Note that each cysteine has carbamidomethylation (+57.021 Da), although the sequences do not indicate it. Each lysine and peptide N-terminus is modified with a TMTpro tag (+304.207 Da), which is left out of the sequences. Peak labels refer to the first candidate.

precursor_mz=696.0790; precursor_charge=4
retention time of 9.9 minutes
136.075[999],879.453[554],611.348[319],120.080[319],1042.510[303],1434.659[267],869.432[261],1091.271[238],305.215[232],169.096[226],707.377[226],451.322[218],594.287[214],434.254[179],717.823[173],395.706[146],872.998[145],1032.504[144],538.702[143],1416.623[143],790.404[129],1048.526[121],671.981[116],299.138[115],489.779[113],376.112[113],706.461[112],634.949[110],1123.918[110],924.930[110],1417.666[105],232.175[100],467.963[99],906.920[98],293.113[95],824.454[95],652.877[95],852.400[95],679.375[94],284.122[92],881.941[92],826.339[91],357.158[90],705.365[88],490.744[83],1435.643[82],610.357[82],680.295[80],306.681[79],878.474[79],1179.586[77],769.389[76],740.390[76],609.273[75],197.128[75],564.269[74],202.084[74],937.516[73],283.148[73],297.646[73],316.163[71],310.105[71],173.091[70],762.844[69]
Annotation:
120.08  Imm-F
136.08  Imm-Y
169.10  int. PA
173.09  int. TA
284.12  int. DPA
293.11  int. YE
305.22  tag ion
316.16  int. PAF
434.25  b1
451.32  y1
594.29  b2
611.35  y2
679.38  a3
707.38  b3
740.39  y3
790.40  b4-H2O
852.40  y4-NH3
869.43  y4
879.45  b5
1032.50  y5
1042.51  b6
1179.59  y6
1416.62  b9-H2O
1434.66  b9
Suggested sequence: ECLTAYYNDPAFYEECK 99%
Precursor error: -3.2 ppm | Intensity explained: 57% | Backbone bonds with an ion: 12 of 16 | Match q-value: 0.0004 | Protein: COX assembly mitochondrial protein homolog (CMC1, Q7Z7K0) | Residues: 62-78 | Precursor neutral mass: 2780.287 Da | Order not fixed by the main ion series: T4-A5, Y7-D9, P10-A11

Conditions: The sample was prepared from Homo sapiens. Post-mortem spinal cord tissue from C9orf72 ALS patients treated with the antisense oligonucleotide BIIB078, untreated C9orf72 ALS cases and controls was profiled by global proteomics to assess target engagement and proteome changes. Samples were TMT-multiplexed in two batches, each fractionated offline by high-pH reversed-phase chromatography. Sample details: run type: fraction series; material: spinal cord tissue; extract: high-pH reversed-phase peptide fraction; fraction: 62. Protein digestion was performed with trypsin. Precursors were fragmented using HCD; instrument: Orbitrap Astral.